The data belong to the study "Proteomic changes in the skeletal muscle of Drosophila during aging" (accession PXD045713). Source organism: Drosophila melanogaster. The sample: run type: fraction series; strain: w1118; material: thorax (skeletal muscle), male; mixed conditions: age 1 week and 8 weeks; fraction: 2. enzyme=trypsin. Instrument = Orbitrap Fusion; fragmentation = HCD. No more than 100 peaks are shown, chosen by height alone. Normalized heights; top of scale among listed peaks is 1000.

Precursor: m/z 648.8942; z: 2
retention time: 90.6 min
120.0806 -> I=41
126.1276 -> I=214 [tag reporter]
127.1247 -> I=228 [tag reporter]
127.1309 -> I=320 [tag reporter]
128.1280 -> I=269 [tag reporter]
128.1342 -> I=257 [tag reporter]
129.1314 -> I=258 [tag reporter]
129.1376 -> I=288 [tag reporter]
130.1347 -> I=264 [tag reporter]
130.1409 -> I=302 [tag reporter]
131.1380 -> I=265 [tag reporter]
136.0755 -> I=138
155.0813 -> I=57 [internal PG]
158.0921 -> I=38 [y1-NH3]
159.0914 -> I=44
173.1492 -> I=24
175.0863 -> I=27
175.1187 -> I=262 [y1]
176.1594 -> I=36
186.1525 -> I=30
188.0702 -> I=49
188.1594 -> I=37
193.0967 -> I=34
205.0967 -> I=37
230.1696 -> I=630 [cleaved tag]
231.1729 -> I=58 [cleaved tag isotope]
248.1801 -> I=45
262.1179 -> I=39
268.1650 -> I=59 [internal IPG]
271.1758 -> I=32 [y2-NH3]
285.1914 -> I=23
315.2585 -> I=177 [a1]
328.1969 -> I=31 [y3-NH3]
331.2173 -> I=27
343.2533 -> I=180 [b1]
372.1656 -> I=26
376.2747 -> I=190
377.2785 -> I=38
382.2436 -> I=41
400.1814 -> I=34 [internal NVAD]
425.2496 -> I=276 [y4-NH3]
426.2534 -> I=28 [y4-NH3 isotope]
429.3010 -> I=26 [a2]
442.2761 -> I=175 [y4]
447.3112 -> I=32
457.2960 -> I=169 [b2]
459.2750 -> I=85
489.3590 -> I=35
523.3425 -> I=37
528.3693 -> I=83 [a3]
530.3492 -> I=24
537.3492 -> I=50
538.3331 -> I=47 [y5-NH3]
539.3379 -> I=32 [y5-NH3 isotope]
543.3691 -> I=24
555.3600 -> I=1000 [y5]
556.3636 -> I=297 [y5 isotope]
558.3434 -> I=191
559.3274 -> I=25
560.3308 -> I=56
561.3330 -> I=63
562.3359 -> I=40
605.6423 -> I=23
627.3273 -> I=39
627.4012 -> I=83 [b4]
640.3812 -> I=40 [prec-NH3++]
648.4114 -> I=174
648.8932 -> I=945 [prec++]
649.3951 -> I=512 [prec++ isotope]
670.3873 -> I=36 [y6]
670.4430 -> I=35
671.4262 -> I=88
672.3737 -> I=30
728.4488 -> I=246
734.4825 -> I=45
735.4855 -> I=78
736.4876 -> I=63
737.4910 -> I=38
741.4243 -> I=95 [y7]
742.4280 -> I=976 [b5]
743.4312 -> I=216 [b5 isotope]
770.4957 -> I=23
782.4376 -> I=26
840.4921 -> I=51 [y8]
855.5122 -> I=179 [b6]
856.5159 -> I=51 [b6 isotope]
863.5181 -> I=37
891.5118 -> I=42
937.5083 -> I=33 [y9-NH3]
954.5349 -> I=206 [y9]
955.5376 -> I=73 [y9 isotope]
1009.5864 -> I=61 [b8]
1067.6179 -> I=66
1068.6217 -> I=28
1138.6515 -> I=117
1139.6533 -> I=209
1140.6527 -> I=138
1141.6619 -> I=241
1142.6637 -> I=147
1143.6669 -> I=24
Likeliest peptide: (tmt)-INVADIPGLR
Certainty: almost certain
Next best: none
Error: -2.0 ppm; Explained intensity: 74%; Cleavages seen: 8 of 9; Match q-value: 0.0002; Species: Drosophila melanogaster; Order not fixed by the main ion series: P7-G8